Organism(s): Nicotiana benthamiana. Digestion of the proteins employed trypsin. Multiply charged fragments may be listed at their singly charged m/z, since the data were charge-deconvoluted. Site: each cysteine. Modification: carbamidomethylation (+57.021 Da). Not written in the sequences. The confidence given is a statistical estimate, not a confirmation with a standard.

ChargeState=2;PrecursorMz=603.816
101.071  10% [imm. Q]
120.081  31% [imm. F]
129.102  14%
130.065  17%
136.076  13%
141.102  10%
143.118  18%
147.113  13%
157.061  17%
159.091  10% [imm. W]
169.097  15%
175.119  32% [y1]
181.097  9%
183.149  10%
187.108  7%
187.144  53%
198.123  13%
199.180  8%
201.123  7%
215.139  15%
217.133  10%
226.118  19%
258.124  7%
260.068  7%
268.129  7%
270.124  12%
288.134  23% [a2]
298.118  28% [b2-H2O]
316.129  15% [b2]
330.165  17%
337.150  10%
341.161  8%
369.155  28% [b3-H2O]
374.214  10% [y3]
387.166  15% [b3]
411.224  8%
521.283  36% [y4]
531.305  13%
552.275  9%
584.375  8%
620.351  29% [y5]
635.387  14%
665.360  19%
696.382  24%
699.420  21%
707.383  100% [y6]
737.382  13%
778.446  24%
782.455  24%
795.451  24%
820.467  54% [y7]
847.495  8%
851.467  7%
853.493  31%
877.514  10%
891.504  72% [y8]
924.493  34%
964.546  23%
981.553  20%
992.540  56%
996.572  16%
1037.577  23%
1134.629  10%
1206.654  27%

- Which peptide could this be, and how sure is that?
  {"EWALSVFAQR": "very strong, 99%"}